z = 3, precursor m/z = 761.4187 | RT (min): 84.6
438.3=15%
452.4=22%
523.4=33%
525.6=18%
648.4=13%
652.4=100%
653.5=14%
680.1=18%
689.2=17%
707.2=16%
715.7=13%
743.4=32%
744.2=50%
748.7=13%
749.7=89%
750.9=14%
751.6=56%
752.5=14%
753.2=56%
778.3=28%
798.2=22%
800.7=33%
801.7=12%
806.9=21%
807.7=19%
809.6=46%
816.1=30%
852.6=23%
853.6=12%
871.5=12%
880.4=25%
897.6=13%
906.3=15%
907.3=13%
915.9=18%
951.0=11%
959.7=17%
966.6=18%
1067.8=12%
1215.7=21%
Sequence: SGNDDGLIK[+6.0201]PVITNTVEASALR[+6.0201]
Estimated probability: 90%
Runners-up: none close
Modified residues: a heavy SILAC label on K9 and a heavy SILAC label on R22
Formula: C84[13C]12H164N28O35
Calculated monoisotopic mass: 2281.2316 Da
Share of listed intensity explained: 45%
Fragment assignments:
y4 452.4
y5 523.4
y6 652.4
y6 isotope 653.5
y13-H2O^2 680.1
y13^2 689.2
y7 751.6
y7 isotope 752.5
b16^2 816.1
y8 852.6
y8 isotope 853.6
b17-H2O^2 871.5
b17^2 880.4
y17^2 897.6
b19^2 959.7
y9 966.6
y10 1067.8
b12 1215.7

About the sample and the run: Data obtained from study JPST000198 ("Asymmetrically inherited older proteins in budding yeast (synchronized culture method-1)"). Sample origin: Saccharomyces cerevisiae. Alpha-factor G1 arrest, one synchronized cycle with stable isotope amino acid pulse labelling of new proteins, separation of mother and daughter cells, protein fractionation into up to 24 fractions, LC-MS/MS on LTQ Orbitrap. Recorded for this sample: material: daughter cells; treatment: alpha-factor synchronization; time: one cell cycle after G1 release; fraction: fraction 4. Peptides were generated by digestion with trypsin. What were the spectra measured on? LTQ Orbitrap. MS2 resolution: low (0.5 m/z tolerance).